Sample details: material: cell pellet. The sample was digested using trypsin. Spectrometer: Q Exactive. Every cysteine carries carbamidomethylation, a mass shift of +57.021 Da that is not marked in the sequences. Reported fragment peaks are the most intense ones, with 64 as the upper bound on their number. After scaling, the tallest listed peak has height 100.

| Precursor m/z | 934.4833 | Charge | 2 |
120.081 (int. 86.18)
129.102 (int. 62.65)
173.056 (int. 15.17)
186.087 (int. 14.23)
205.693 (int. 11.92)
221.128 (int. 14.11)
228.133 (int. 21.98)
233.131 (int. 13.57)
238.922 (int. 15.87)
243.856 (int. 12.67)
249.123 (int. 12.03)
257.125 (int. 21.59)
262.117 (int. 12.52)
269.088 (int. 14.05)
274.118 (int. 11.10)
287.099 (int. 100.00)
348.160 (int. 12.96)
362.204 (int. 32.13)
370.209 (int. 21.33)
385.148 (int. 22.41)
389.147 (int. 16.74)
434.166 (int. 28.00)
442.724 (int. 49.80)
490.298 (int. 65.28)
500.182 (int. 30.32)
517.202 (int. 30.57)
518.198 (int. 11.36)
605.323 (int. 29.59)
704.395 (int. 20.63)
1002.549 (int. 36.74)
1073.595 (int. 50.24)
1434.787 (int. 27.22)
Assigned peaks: {"y3": 362.20, "y4": 490.30, "y5": 605.32, "y6": 704.40, "y9": 1002.55, "y10": 1073.60, "y13": 1434.79, "b2": 173.06, "b3": 287.10, "b4": 434.17, "y1-H2O": 129.10, "b3-H2O": 269.09, "b5-H2O": 517.20, "AN internal": 186.09, "FT-CO internal": 221.13, "NI internal": 228.13, "FT internal": 249.12, "AAN internal": 257.13, "NF internal": 262.12, "LAAN internal": 370.21, "immonium F": 120.08}
Candidate peptides:
- DGNFTFLAANIVDKNTK, 99%
Mods: none
Formula: C83H130N22O27
Monoisotopic mass: 1866.9476 Da
Cleavages seen: 9 of 16
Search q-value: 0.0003
Residues the ladder does not order: D1-G2, T5-L7, A9-I11, N15-K17